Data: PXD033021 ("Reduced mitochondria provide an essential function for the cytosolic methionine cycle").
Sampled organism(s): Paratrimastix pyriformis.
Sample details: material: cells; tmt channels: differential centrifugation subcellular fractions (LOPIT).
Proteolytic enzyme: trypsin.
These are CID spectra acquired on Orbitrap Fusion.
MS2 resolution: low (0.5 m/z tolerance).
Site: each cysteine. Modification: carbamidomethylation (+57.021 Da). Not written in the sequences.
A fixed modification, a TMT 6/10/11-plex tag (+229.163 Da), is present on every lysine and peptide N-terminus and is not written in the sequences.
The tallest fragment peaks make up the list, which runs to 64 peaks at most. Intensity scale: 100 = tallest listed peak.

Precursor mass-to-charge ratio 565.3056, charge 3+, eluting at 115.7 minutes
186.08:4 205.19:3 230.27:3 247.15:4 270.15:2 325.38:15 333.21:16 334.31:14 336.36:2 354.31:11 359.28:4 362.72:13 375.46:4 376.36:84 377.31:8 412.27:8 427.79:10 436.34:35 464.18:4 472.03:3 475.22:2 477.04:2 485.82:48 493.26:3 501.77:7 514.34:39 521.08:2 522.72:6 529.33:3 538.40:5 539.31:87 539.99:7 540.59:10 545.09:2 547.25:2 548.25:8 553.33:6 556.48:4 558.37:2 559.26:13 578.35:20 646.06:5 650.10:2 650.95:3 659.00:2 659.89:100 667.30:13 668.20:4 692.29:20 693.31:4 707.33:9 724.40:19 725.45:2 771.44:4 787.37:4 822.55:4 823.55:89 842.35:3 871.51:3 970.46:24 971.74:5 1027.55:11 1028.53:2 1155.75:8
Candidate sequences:
* EIGYMFGQYK (firm)
Elemental formula: C74[13C]8H122N14[15N]2O20S
Precursor error: -0.1 ppm
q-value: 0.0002
Residues the ladder does not order: E1-G3
Peak identities:
270.15  y2^2+
362.72  y4^2+
376.36  y1
377.31  y1 M+1
412.27  b5^2+
436.34  y5^2+
485.82  b6^2+
501.77  y6^2+
514.34  b7^2+
529.33  b3
539.31  y2
559.26  p-H2O^3+
578.35  b8^2+
650.95  b9-H2O^2+
659.89  b9^2+
667.30  y3
668.20  y3 M+1
692.29  b4
693.31  b4 M+1
707.33  y4-NH3
724.40  y4
725.45  y4 M+1
823.55  b5
871.51  y5
970.46  b6
1027.55  b7
1028.53  b7 M+1
1155.75  b8